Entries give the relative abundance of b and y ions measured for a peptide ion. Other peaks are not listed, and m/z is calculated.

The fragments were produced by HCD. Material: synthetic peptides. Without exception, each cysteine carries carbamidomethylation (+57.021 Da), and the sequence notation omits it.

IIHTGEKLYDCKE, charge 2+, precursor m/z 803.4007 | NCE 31
276.155 34 y2
364.234 72 b3
436.186 53 y3
465.282 14 b4
551.213 18 y4
690.317 100 y11 2+
714.276 21 y5
729.874 25 b12 2+
746.859 25 y12 2+
827.360 11 y6
892.525 13 b8
955.455 15 y7
1141.519 43 y9
1170.615 29 b10
1242.567 49 y10
1379.626 17 y11

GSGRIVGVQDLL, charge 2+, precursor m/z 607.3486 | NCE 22
132.102 3 y1
145.061 1 b2
245.186 13 y2
358.183 2 b4
360.213 6 y3
363.716 1 b8 2+
427.746 5 b9 2+
471.267 9 b5
485.259 92 b10 2+
488.271 22 y4
535.322 1 y10 2+
541.801 100 b11 2+
570.336 32 b6
587.340 2 y5
627.357 4 b7
644.361 8 y6
726.426 39 b8
743.430 4 y7
854.484 20 b9
856.514 1 y8
969.511 38 b10
1069.636 1 y10
1082.595 6 b11

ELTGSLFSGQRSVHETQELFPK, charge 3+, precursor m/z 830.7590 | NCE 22
147.113 4 y1
243.134 23 b2
244.166 46 y2
344.182 6 b3
391.234 6 y3
488.235 5 b5
504.318 6 y4
564.788 15 y9 2+
632.320 4 b12 2+
681.854 19 b13 2+
735.889 4 y12 2+
750.384 66 b14 2+
799.918 4 y13 2+
814.905 9 b15 2+
828.429 18 y14 2+
862.467 6 y7
865.429 4 b16 2+
871.945 29 y15 2+
929.458 5 b17 2+
945.479 44 y16 2+
991.509 6 y8
993.979 13 b18 2+
1002.021 22 y17 2+
1045.537 14 y18 2+
1050.521 13 b19 2+
1074.048 35 y19 2+
1124.056 36 b20 2+
1124.572 100 y20 2+
1128.568 6 y9
1362.701 5 b13

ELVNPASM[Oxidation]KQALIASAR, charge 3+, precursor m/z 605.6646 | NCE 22
175.119 1 y1
243.134 23 b2
246.156 1 y2
259.158 4 y5 2+
315.700 4 y6 2+
333.188 7 y3
342.202 8 b3
351.219 1 y7 2+
404.225 27 y4
415.248 1 y8 2+
456.245 7 b4
493.752 2 b9 2+
517.309 36 y5
552.813 3 y10 2+
553.298 1 b5
557.782 3 b10 2+
593.300 8 b11 2+
596.329 14 y11 2+
624.335 1 b6
630.393 20 y6
631.848 6 y12 2+
649.842 5 b12 2+
680.374 100 y13 2+
701.430 11 y7
706.384 2 b13 2+
711.367 1 b7
737.396 62 y14 2+
741.903 1 b14 2+
786.930 40 y15 2+
829.489 2 y8
858.403 1 b8
986.498 1 b9